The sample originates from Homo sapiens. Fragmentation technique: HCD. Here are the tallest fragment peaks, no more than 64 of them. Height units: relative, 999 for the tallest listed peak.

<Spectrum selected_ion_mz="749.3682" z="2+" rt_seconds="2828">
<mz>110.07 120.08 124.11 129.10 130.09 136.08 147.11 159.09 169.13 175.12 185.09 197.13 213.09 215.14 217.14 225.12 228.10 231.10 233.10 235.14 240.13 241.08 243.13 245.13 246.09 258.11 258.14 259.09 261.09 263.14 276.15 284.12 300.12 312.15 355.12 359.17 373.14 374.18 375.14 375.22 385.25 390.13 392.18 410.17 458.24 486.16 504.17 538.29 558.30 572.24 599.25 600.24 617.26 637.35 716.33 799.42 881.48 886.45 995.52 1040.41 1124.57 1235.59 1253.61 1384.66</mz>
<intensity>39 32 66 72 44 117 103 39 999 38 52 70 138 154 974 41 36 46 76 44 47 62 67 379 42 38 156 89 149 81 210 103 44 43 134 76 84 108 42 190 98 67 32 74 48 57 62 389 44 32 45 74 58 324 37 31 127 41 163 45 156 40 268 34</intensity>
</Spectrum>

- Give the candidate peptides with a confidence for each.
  {"LMEENMIVYVEK": 0.99}

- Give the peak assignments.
  - 129.10: y1-H2O
- 130.09: y1-NH3
- 136.08: Y immonium
- 147.11: y1
- 217.14: a2
- 231.10: int. EE-CO
- 233.10: int. ME-CO
- 235.14: int. VY-CO
- 241.08: int. EE-H2O
- 245.13: b2
- 246.09: int. NM
- 258.14: y2-H2O
- 259.09: int. EE
- 261.09: int. ME
- 263.14: int. VY
- 276.15: y2
- 355.12: int. EEN-H2O
- 359.17: int. NMI
- 373.14: int. EEN
- 374.18: b3
- 375.22: y3
- 390.13: int. MEE
- 392.18: int. YVE
- 458.24: int. NMIV
- 504.17: int. MEEN
- 538.29: y4
- 599.25: b5-H2O
- 600.24: b5-NH3
- 617.26: b5
- 637.35: y5
- 881.48: y7
- 995.52: y8
- 1124.57: y9
- 1235.59: y10-H2O
- 1253.61: y10

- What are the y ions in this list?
  y1, y2, y3, y4, y5, y7, y8, y9 and y10.

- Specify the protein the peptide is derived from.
  NAD kinase (NADK, O95544), residues 129 to 140.

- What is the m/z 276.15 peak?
  At m/z 276.15 the ion is y2, which denotes the last 2 residues (EK), charge 1+.